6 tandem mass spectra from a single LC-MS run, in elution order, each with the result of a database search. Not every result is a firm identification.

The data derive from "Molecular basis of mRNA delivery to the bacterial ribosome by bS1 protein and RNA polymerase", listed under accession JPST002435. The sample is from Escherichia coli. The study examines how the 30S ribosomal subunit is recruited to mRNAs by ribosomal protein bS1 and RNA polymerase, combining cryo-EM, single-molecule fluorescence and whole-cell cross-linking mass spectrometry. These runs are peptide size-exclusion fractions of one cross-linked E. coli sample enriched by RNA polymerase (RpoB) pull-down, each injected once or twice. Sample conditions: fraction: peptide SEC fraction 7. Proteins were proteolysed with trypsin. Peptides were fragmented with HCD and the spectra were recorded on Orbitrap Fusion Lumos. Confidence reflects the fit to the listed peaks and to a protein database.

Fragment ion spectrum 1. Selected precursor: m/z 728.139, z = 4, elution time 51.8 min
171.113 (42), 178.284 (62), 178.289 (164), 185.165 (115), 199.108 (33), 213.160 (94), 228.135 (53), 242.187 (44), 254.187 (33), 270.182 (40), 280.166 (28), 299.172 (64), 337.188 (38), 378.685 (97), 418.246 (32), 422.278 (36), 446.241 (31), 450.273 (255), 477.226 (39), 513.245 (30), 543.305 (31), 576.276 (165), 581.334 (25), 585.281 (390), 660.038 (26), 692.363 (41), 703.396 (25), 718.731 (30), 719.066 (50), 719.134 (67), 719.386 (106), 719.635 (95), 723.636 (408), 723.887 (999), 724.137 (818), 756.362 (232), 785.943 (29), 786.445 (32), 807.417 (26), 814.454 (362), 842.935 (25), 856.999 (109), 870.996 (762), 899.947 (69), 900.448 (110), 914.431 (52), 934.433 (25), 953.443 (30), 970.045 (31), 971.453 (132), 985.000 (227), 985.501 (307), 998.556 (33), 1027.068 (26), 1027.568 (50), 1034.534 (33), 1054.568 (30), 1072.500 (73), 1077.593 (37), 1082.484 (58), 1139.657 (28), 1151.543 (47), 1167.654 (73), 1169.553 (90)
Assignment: INAFKPTADRPFVLGLPTGGTPM[Oxidation]TTYK - 90%
Mods: oxidation on M23 | Matched intensity: 72% | Protein: Glucosamine-6-phosphate deaminase (nagB, P0A760) | Residues whose order the peaks leave open: I1-N2, K5-L14, P22-K27
Assignments: 756.362 = y6, 378.685 = y6(2+), 914.431 = y8, 971.453 = y9, 1072.500 = y10, 1169.553 = y11, 585.281 = y11(2+), 228.135 = b2, 299.172 = b3, 446.241 = b4, 785.943 = b14(2+), 814.454 = b15(2+), 543.305 = b15(3+), 870.996 = b16(2+), 970.045 = b18(2+), 998.556 = b19(2+), 1027.068 = b20(2+), 1077.593 = b21(2+), 718.731 = b21(3+), 692.363 = y6-CH4SO, 953.443 = y9-H2O, 477.226 = y9-H2O(2+), 1151.543 = y11-H2O, 576.276 = y11-H2O(2+), 418.246 = a4, 723.636 = precursor-H2O(4+), 723.887 = precursor-NH3(4+), 171.113 = internal LG, 185.165 = internal VL-CO, 199.108 = internal PT, 213.160 = internal VL, 270.182 = internal VLG, 719.066 = b21(3+) iso1, 724.137 = precursor-NH3(4+) iso1, 786.445 = b14(2+) iso1, 1027.568 = b20(2+) iso1

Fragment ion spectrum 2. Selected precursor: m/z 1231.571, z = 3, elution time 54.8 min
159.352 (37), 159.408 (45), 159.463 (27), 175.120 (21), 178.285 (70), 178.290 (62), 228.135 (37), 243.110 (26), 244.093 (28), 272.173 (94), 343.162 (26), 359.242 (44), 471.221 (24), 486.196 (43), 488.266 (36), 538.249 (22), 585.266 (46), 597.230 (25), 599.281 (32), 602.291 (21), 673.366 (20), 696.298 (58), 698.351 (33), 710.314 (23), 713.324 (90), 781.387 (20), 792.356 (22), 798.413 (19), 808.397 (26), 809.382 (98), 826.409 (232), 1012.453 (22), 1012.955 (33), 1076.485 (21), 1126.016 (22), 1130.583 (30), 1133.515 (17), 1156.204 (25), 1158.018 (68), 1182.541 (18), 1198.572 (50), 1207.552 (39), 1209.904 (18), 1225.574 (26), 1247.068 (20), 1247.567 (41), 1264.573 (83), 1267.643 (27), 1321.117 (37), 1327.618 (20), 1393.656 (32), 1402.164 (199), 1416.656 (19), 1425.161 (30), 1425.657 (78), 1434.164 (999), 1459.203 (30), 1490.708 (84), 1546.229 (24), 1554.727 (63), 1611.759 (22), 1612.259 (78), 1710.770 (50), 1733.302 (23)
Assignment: VQDQNQIPELNVYQC[Carbamidomethyl]GTYQM[Oxidation]HSLQEAQDIAR - 90%
Mods: carbamidomethylation on C15 and oxidation on M20 | Matched intensity: 76% | Protein: S-ribosylhomocysteine lyase (luxS, Q8X902) | Residues whose order the peaks leave open: V1-Q2, P8-E9, C15-M20, S22-E25, A26-D28, I29-A30
Assignments: 175.120 = y1, 359.242 = y3, 673.366 = y6, 1130.583 = y10, 1267.643 = y11, 1012.453 = y17(2+), 1076.485 = y18(2+), 1158.018 = y19(2+), 1207.552 = y20(2+), 1264.573 = y21(2+), 1321.117 = y22(2+), 1434.164 = y24(2+), 1490.708 = y25(2+), 1554.727 = y26(2+), 1611.759 = y27(2+), 1733.302 = y29(2+), 228.135 = b2, 343.162 = b3, 471.221 = b4, 585.266 = b5, 713.324 = b6, 826.409 = b7, 1126.016 = y19-CH4SO(2+), 1402.164 = y24-CH4SO(2+), 1425.161 = y24-H2O(2+), 1425.657 = y24-NH3(2+), 1546.229 = y26-NH3(2+), 696.298 = b6-NH3, 808.397 = b7-H2O, 809.382 = b7-NH3, 798.413 = a7, 1225.574 = precursor-H2O(3+), 243.110 = internal QN, 244.093 = internal QD, 486.196 = internal QDQN, 1012.955 = y17(2+) iso1, 1612.259 = y27(2+) iso1

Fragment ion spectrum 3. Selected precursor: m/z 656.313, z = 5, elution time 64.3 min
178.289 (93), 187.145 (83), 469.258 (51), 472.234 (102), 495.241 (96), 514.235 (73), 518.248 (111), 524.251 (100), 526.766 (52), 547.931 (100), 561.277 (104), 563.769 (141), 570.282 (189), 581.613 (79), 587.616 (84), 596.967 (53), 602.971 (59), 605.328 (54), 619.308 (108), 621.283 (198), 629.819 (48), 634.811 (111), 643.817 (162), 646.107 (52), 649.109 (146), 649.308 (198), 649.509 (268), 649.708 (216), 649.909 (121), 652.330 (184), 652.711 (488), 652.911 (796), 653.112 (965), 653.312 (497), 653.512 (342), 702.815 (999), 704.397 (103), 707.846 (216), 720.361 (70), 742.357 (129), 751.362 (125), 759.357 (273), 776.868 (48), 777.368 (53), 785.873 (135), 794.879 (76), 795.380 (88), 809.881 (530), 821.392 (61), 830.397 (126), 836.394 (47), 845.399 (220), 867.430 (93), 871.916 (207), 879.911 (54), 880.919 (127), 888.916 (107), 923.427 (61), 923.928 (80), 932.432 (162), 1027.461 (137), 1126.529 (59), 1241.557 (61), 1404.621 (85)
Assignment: KDLELGGHMASFQSSATIYDVC[Carbamidomethyl]FNHFFR - 99%
Mods: carbamidomethylation on C22 | Matched intensity: 80% | Protein: Pyruvate dehydrogenase E1 component (aceE, P0AFG9) | Residues whose order the peaks leave open: K1-A10, N24-H25, F26-R28
Assignments: 469.258 = y3, 720.361 = y5, 867.430 = y6, 1027.461 = y7, 514.235 = y7(2+), 1126.529 = y8, 563.769 = y8(2+), 1241.557 = y9, 621.283 = y9(2+), 1404.621 = y10, 702.815 = y10(2+), 759.357 = y11(2+), 809.881 = y12(2+), 845.399 = y13(2+), 888.916 = y14(2+), 932.432 = y15(2+), 526.766 = b10(2+), 570.282 = b11(2+), 643.817 = b12(2+), 707.846 = b13(2+), 472.234 = b13(3+), 751.362 = b14(2+), 794.879 = b15(2+), 830.397 = b16(2+), 880.919 = b17(2+), 587.616 = b17(3+), 836.394 = y13-H2O(2+), 879.911 = y14-H2O(2+), 923.427 = y15-H2O(2+), 518.248 = b10-NH3(2+), 561.277 = b11-H2O(2+), 634.811 = b12-H2O(2+), 742.357 = b14-H2O(2+), 785.873 = b15-H2O(2+), 821.392 = b16-H2O(2+), 871.916 = b17-H2O(2+), 652.711 = precursor-H2O(5+), 652.911 = precursor-NH3(5+), 653.112 = precursor-NH3(5+) iso1, 653.312 = precursor-NH3(5+) iso2, 653.512 = precursor-NH3(5+) iso3, 795.380 = b15(2+) iso1, 923.928 = y15-H2O(2+) iso1

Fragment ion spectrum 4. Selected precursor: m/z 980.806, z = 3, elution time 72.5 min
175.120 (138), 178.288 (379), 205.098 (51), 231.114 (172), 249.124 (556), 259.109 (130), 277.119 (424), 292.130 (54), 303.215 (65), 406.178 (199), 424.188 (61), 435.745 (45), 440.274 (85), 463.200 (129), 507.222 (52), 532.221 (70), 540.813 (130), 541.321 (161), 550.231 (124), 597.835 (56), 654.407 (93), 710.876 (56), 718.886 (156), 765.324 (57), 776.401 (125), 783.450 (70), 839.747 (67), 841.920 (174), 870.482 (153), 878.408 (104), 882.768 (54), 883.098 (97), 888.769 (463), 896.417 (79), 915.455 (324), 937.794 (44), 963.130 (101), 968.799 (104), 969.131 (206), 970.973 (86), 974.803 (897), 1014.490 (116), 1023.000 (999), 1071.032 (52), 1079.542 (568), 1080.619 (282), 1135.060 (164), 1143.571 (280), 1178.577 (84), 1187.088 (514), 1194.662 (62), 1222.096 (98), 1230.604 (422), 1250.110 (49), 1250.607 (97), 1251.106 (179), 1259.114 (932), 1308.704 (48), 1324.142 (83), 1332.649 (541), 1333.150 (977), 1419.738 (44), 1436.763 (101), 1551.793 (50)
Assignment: EFFGSSQLSQFMDQNNPLSEITHKR - 99%
Mods: none | Matched intensity: 90% | Protein: DNA-directed RNA polymerase subunit beta (rpoB, P0A8V4) | Residues whose order the peaks leave open: S9-Q10, P17-L18
Assignments: 175.120 = y1, 303.215 = y2, 440.274 = y3, 541.321 = y4, 654.407 = y5, 783.450 = y6, 870.482 = y7, 435.745 = y7(2+), 1080.619 = y9, 540.813 = y9(2+), 1194.662 = y10, 597.835 = y10(2+), 1308.704 = y11, 1436.763 = y12, 718.886 = y12(2+), 1551.793 = y13, 776.401 = y13(2+), 841.920 = y14(2+), 915.455 = y15(2+), 1023.000 = y17(2+), 1079.542 = y18(2+), 1143.571 = y19(2+), 1187.088 = y20(2+), 1230.604 = y21(2+), 1259.114 = y22(2+), 839.747 = y22(3+), 1332.649 = y23(2+), 888.769 = y23(3+), 937.794 = y24(3+), 277.119 = b2, 424.188 = b3, 896.417 = b8, 1419.738 = y12-NH3, 970.973 = y16-NH3(2+), 1014.490 = y17-NH3(2+), 1071.032 = y18-NH3(2+), 1135.060 = y19-NH3(2+), 1178.577 = y20-NH3(2+), 1222.096 = y21-NH3(2+), 1250.110 = y22-H2O(2+), 1250.607 = y22-NH3(2+), 1324.142 = y23-NH3(2+), 259.109 = b2-H2O, 406.178 = b3-H2O, 463.200 = b4-H2O, 550.231 = b5-H2O, 765.324 = b7-H2O, 878.408 = b8-H2O, 249.124 = a2, 974.803 = precursor-H2O(3+), 205.098 = internal FG, 292.130 = internal FGS, 1251.106 = y22-NH3(2+) iso1, 1333.150 = y23(2+) iso1

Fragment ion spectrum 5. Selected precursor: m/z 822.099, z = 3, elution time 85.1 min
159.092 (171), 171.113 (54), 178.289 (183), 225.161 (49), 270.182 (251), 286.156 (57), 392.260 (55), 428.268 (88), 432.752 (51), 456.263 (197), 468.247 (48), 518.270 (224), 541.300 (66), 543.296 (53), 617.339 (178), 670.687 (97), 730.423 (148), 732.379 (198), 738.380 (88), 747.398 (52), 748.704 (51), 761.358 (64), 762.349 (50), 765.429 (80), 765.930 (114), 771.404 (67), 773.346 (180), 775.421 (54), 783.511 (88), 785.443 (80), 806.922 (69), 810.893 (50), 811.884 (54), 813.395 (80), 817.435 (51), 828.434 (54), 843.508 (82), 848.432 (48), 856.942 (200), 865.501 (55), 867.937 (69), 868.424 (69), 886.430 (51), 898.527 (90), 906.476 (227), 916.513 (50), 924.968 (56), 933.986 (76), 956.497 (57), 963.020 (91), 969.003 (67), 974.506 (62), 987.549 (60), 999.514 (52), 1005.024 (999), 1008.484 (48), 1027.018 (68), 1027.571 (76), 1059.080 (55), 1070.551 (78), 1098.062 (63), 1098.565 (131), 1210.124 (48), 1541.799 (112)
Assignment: GIVWPDAIAPFQVAILPMNM[Oxidation]HK - 55%; GIVWPDAIAPFQVAILPM[Oxidation]NMHK - 35%
Localization is not certain.
Protein: Proline--tRNA ligase (proS, Q8X8W2)
Assignments, assuming the first: 773.346 = y6, 886.430 = y7, 999.514 = y8, 1070.551 = y9, 1541.799 = y13, 771.404 = y13(2+), 806.922 = y14(2+), 956.497 = y17(2+), 1005.024 = y18(2+), 1098.062 = y19(2+), 732.379 = y19(3+), 171.113 = b2, 270.182 = b3, 456.263 = b4, 428.268 = a4, 468.247 = internal PDAIA, 543.296 = internal PFQVA, 159.092 = imm W, 1098.565 = y19(2+) iso1

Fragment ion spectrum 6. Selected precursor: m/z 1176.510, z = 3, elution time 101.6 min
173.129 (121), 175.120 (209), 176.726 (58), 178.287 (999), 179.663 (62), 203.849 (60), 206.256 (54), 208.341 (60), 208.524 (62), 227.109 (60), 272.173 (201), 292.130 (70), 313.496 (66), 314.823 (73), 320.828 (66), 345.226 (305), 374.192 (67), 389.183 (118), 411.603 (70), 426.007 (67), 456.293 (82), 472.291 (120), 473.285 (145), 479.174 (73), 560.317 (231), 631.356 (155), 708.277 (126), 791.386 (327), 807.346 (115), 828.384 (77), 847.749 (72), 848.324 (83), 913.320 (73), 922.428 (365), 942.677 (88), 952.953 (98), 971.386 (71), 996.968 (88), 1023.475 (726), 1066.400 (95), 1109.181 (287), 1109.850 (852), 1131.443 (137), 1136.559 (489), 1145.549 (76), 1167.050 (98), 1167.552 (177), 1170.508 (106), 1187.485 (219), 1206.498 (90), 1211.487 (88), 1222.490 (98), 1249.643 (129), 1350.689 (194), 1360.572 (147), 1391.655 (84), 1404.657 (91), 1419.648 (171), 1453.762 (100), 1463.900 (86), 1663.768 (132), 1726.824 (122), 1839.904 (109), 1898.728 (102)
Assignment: GSMEEWQAM[Oxidation]GVMNYEMESATLLTMC[Carbamidomethyl]ASQGLR - 75%; GSMEEWQAMGVMNYEM[Oxidation]ESATLLTMC[Carbamidomethyl]ASQGLR - 5%
Localization is not certain.
Protein: Uridine phosphorylase (udp, P12758)
Assignments, assuming the first: 175.120 = y1, 345.226 = y3, 473.285 = y4, 560.317 = y5, 631.356 = y6, 791.386 = y7, 922.428 = y8, 1023.475 = y9, 1136.559 = y10, 1249.643 = y11, 1350.689 = y12, 848.324 = b7, 1066.400 = b9, 1222.490 = b11, 1170.508 = precursor-H2O(3+)